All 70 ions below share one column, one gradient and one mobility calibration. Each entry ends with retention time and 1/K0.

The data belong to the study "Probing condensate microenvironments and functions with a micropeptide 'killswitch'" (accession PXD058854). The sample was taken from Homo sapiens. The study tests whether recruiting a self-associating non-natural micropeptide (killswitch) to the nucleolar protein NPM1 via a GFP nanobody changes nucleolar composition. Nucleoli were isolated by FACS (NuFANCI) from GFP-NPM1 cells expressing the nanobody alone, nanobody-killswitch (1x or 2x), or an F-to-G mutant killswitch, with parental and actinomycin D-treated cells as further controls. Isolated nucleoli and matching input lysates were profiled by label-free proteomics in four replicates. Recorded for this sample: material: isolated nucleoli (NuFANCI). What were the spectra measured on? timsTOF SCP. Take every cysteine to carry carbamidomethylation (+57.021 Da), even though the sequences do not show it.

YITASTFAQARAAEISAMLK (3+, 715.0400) RT 47.7 min; 1/K0 = 0.969
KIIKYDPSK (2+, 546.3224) RT 13.3 min; 1/K0 = 0.857
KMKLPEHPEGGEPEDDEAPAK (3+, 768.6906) RT 17.2 min; 1/K0 = 0.919
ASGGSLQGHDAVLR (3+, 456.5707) RT 17.6 min; 1/K0 = 0.748
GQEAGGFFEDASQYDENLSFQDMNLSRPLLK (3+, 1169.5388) RT 53.7 min; 1/K0 = 1.131
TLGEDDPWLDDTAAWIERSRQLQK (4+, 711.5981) RT 50.8 min; 1/K0 = 0.900
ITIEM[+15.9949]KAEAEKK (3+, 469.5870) RT 18.5 min; 1/K0 = 0.748
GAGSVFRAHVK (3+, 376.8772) RT 14.9 min; 1/K0 = 0.681
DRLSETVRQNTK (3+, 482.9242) RT 14.1 min; 1/K0 = 0.757
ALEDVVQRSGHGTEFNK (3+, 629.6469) RT 24.2 min; 1/K0 = 0.850
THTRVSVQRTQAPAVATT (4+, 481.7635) RT 16.0 min; 1/K0 = 0.845
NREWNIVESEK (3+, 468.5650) RT 23.9 min; 1/K0 = 0.713
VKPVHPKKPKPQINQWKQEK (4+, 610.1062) RT 12.7 min; 1/K0 = 0.883
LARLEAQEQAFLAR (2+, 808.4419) RT 33.2 min; 1/K0 = 1.077
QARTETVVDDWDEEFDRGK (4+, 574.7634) RT 35.5 min; 1/K0 = 0.861
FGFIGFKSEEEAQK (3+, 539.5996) RT 35.9 min; 1/K0 = 0.816
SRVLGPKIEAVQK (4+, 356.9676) RT 18.9 min; 1/K0 = 0.707
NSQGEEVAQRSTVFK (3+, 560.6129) RT 19.5 min; 1/K0 = 0.835
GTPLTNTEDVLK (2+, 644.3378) RT 32.0 min; 1/K0 = 0.939
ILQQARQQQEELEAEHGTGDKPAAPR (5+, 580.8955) RT 20.4 min; 1/K0 = 0.865
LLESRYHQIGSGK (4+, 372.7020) RT 16.2 min; 1/K0 = 0.740
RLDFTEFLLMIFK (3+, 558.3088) RT 64.3 min; 1/K0 = 0.850
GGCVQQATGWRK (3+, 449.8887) RT 15.0 min; 1/K0 = 0.736
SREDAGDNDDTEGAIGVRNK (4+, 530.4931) RT 13.9 min; 1/K0 = 0.804
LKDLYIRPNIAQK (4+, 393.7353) RT 27.1 min; 1/K0 = 0.745
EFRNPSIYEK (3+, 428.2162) RT 20.1 min; 1/K0 = 0.739
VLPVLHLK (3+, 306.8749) RT 34.1 min; 1/K0 = 0.653
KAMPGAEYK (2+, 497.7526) RT 12.0 min; 1/K0 = 0.842
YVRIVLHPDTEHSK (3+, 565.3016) RT 19.9 min; 1/K0 = 0.842
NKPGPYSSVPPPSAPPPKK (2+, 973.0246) RT 17.1 min; 1/K0 = 1.157
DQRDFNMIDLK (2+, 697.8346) RT 35.6 min; 1/K0 = 0.989
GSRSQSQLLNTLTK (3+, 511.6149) RT 27.7 min; 1/K0 = 0.761
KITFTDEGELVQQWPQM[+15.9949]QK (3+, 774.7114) RT 41.9 min; 1/K0 = 0.906
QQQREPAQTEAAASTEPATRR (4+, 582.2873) RT 12.7 min; 1/K0 = 0.884
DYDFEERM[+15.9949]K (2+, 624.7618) RT 24.0 min; 1/K0 = 0.909
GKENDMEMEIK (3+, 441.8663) RT 19.9 min; 1/K0 = 0.738
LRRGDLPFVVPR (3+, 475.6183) RT 33.1 min; 1/K0 = 0.832
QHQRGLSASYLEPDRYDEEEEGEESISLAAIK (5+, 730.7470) RT 39.0 min; 1/K0 = 0.980
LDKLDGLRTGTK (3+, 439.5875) RT 18.1 min; 1/K0 = 0.754
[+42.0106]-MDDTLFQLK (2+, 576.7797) RT 51.6 min; 1/K0 = 0.903
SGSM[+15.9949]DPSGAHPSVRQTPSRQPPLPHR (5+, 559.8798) RT 16.0 min; 1/K0 = 0.873
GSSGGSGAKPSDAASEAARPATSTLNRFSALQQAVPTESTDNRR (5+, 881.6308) RT 35.8 min; 1/K0 = 1.113
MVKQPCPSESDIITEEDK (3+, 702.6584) RT 25.5 min; 1/K0 = 0.876
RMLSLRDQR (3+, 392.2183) RT 15.2 min; 1/K0 = 0.743
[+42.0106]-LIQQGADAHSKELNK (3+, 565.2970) RT 27.6 min; 1/K0 = 0.848
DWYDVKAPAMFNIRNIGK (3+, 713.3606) RT 46.5 min; 1/K0 = 0.970
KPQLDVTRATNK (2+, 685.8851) RT 13.9 min; 1/K0 = 0.958
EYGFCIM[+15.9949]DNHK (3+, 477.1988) RT 31.2 min; 1/K0 = 0.753
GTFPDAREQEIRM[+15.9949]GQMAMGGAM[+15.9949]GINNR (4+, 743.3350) RT 40.5 min; 1/K0 = 0.972
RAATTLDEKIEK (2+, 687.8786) RT 14.5 min; 1/K0 = 0.980
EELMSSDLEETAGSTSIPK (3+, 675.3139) RT 36.7 min; 1/K0 = 0.941
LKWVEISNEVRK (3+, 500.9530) RT 29.6 min; 1/K0 = 0.787
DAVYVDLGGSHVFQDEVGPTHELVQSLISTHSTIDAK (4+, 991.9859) RT 54.0 min; 1/K0 = 1.141
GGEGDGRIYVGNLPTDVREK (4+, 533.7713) RT 29.3 min; 1/K0 = 0.802
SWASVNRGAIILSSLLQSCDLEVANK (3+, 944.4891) RT 58.6 min; 1/K0 = 1.014
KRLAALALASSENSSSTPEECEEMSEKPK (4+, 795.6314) RT 26.4 min; 1/K0 = 0.955
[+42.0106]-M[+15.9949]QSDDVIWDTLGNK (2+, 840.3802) RT 46.7 min; 1/K0 = 1.111
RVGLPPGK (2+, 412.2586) RT 13.8 min; 1/K0 = 0.736
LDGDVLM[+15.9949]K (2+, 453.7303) RT 26.9 min; 1/K0 = 0.772
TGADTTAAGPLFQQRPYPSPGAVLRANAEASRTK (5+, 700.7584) RT 37.7 min; 1/K0 = 0.941
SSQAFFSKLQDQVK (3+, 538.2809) RT 34.7 min; 1/K0 = 0.785
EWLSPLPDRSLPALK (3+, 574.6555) RT 45.0 min; 1/K0 = 0.927
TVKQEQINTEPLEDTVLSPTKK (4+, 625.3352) RT 33.9 min; 1/K0 = 0.910
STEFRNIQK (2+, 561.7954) RT 14.2 min; 1/K0 = 0.854
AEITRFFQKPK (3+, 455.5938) RT 26.6 min; 1/K0 = 0.720
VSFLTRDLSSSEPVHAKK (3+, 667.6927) RT 26.9 min; 1/K0 = 0.909
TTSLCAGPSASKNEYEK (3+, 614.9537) RT 16.3 min; 1/K0 = 0.829
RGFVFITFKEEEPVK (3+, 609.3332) RT 39.6 min; 1/K0 = 0.898
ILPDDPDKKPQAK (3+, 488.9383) RT 13.7 min; 1/K0 = 0.803
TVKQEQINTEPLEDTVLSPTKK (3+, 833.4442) RT 33.9 min; 1/K0 = 1.044